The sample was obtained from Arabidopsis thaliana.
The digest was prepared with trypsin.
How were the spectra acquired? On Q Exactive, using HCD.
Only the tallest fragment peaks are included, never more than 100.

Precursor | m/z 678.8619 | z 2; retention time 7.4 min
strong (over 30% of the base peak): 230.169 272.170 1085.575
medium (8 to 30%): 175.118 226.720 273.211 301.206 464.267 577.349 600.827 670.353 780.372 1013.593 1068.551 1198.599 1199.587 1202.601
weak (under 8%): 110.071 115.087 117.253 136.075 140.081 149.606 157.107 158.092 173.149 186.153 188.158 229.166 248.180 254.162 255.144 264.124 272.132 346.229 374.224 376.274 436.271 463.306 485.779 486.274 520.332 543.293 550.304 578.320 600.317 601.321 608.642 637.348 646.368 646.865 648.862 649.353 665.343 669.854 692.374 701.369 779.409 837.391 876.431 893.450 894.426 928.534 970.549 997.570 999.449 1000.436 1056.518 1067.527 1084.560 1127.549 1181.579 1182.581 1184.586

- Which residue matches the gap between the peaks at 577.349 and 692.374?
  The peaks are 115.025 apart, matching aspartate (D) with residue mass 115.027.

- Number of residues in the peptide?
  9 residues.

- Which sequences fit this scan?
  [TMT6plex]-AYNSDGGSK[TMT6plex] - 0.99

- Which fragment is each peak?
  y1 = 376.274; y2 = 463.306; y3 = 520.332; y4 = 577.349; y5 = 692.374; y6 = 779.409; y7 = 893.450; y8 = 1056.518; b1 = 301.206; b2 = 464.267; b3 = 578.320; b4 = 665.343; b5 = 780.372; b6 = 837.391; a1 = 273.211; a2 = 436.271; a4 = 637.348; prec-H2O++ = 669.854; prec-NH3++ = 670.353; Y immonium = 136.075; intact tag = 230.169

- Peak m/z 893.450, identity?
  The signal at m/z 893.450 is annotated y7: the last 7 residues (NSDGGSK), charge 1+.